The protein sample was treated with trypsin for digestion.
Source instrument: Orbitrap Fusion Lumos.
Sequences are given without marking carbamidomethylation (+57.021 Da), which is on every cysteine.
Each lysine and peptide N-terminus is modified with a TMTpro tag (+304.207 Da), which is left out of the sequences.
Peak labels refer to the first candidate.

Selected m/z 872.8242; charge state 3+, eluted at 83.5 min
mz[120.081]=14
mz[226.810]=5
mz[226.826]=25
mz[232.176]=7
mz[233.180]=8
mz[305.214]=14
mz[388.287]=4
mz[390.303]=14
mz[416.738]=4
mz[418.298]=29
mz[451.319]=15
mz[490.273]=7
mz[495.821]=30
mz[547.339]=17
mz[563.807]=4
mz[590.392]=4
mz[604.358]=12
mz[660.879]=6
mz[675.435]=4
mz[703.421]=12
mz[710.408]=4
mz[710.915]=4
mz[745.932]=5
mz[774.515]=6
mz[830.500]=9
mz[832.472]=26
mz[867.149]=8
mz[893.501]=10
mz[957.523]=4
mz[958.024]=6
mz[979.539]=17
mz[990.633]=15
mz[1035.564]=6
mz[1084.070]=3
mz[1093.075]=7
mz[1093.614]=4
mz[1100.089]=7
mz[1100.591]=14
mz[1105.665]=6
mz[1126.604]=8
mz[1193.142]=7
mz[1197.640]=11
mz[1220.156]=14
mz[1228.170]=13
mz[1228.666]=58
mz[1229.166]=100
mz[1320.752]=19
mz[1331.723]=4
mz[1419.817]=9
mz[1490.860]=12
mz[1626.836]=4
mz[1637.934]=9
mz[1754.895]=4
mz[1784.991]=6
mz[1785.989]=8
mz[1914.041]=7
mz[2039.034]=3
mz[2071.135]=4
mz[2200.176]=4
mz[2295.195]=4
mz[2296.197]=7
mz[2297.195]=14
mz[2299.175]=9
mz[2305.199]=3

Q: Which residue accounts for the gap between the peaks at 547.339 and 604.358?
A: The spacing of 57.019 matches glycine (G), whose residue mass is 57.021.

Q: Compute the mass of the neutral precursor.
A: Evaluating 3 × (m/z − 1.00728) gives 2615.451 Da.

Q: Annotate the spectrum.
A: y1 +K (451.319), y6 (990.633), y6++ (495.821), y7 +D (1105.665), y9 +NT (1320.752), y9++ (660.879), y10 +V (1419.817), y10++ (710.408), y11 +A (1490.860), y11++ (745.932), y12 +F (1637.934), y13 +F (1784.991), y14 +E (1914.041), y14++ (957.523), y16++ +GV (1035.564), y17++ +E (1100.089), b1 +I (418.298), b2 +E (547.339), b3 +G (604.358), b4 +V (703.421), b5 +E (832.472), b6 +F (979.539), b7 +F (1126.604), b8 +A (1197.640), b12 (1626.836), y2-NH3 (590.392), y4-NH3 (774.515), a1 (390.303), a4 (675.435), parent-NH3+++ (867.149), immonium F (120.081), whole tag (305.214), y10++ isotope (710.915), y14++ isotope (958.024), y17++ isotope (1100.591), y13 isotope (1785.989)

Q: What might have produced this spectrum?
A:
#1 IEGVEFFAVNTDAQALRK (99%)